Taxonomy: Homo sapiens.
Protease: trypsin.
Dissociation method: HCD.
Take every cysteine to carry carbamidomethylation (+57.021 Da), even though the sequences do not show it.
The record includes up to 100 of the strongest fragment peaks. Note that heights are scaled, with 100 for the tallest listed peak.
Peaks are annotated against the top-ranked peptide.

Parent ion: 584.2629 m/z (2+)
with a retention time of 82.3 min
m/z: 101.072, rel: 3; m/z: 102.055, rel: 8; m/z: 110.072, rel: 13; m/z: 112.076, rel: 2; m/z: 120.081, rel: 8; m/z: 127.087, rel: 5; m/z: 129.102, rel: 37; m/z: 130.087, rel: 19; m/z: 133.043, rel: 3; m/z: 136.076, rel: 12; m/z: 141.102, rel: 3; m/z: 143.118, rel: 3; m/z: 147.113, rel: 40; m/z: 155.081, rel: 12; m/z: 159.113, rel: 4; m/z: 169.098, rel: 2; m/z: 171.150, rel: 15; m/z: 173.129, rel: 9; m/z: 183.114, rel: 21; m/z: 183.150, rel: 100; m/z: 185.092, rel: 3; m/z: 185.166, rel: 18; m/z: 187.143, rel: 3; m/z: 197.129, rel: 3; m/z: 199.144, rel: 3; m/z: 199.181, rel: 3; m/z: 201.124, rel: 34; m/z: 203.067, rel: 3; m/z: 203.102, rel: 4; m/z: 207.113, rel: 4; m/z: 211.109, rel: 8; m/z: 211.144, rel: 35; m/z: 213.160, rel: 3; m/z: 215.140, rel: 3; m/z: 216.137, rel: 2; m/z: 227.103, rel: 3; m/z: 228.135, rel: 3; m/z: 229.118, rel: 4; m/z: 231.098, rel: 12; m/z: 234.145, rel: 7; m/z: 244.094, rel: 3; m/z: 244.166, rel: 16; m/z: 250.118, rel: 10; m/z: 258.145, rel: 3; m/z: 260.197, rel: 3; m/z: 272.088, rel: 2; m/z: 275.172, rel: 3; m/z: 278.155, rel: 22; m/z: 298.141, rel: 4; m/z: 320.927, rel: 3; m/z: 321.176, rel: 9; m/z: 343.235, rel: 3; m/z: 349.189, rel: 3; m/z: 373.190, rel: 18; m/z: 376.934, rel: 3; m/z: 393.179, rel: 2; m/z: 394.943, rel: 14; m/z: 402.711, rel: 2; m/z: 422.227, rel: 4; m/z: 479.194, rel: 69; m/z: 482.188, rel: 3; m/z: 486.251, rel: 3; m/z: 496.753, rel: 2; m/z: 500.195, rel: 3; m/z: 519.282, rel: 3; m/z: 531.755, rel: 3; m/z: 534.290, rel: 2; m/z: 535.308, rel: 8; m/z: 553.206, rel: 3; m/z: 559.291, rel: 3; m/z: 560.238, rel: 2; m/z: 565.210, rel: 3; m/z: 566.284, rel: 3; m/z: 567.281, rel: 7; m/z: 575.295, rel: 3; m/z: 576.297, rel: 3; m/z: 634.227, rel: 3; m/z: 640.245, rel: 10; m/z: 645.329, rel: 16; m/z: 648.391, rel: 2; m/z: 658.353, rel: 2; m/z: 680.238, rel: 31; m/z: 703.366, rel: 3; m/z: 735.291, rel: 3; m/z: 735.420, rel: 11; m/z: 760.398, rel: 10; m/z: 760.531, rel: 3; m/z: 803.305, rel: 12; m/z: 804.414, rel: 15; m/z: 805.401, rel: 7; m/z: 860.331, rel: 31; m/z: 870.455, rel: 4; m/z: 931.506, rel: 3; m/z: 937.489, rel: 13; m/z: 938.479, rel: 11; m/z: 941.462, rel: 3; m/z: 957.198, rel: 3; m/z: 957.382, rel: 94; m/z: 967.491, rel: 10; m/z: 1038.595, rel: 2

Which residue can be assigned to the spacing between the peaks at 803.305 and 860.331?
gap=57.026; residue=glycine (G); residue mass=57.021

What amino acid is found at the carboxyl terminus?
It is lysine (K).

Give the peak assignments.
{"y1 +K": 147.11, "y2 +M": 278.16, "y3 +D": 393.18, "y4 +C": 553.21, "y5 +S": 640.25, "y6 +Y": 803.31, "y7 +G": 860.33, "y8 +P": 957.38, "y8^2": 479.19, "b2 +PL": 211.14, "y1-18": 129.10, "y1-17": 130.09, "a2": 183.15, "internal PG-28": 127.09, "internal PG": 155.08, "internal PGYSC": 565.21, "internal PGYSCD": 680.24, "imm C(cam)": 133.04, "imm Y": 136.08}

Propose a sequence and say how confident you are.
PLPGYSCDMK [almost certain, 99%]

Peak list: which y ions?
y1, y2, y3, y4, y5, y6, y7 and y8.